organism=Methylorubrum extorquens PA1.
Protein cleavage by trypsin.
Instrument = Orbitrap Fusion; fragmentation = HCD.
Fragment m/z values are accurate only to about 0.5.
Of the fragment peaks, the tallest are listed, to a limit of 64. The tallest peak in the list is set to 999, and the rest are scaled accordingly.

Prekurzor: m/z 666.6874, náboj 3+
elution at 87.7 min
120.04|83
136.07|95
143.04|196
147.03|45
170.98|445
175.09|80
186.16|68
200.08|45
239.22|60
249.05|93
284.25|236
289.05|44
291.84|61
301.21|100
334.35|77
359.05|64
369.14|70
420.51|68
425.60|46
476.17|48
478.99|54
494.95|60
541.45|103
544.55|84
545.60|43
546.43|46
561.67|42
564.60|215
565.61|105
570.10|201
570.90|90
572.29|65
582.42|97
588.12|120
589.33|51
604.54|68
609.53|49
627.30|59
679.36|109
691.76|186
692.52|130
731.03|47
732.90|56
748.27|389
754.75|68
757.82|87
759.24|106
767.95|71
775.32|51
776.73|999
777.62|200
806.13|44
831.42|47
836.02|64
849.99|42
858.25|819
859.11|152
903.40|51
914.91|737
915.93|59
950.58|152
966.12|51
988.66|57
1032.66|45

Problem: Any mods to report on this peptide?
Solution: None.

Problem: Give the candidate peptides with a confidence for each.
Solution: VALYGLQDGRVFDFIER, very high, 99%

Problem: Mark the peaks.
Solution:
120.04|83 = immonium F
136.07|95 = immonium Y
143.04|196 = a2 or b3^2
147.03|45 = ?
170.98|445 = b2
175.09|80 = y1
186.16|68 = ?
200.08|45 = ?
239.22|60 = ?
249.05|93 = ?
284.25|236 = b3
289.05|44 = ?
291.84|61 = ?
301.21|100 = ?
334.35|77 = ?
359.05|64 = ?
369.14|70 = ?
420.51|68 = ?
425.60|46 = ?
476.17|48 = ?
478.99|54 = ?
494.95|60 = ?
541.45|103 = y8^2
544.55|84 = ?
545.60|43 = ?
546.43|46 = y4-H2O
561.67|42 = ?
564.60|215 = ?
565.61|105 = ?
570.10|201 = y9^2
570.90|90 = ?
572.29|65 = ?
582.42|97 = ?
588.12|120 = ?
589.33|51 = ?
604.54|68 = ?
609.53|49 = ?
627.30|59 = y10^2
679.36|109 = y5
691.76|186 = y11^2
692.52|130 = ?
731.03|47 = ?
732.90|56 = ?
748.27|389 = y12^2
754.75|68 = ?
757.82|87 = ?
759.24|106 = ?
767.95|71 = ?
775.32|51 = ?
776.73|999 = y13^2
777.62|200 = ?
806.13|44 = ?
831.42|47 = ?
836.02|64 = ?
849.99|42 = ?
858.25|819 = y14^2
859.11|152 = ?
903.40|51 = ?
914.91|737 = y15^2
915.93|59 = ?
950.58|152 = ?
966.12|51 = ?
988.66|57 = ?
1032.66|45 = ?

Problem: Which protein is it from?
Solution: Cell envelope protein SmpA (BK022_07570, A0A1S1P753), residues 108 to 124.

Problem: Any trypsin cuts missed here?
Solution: The enzyme failed to cut after R10, giving a count of 1.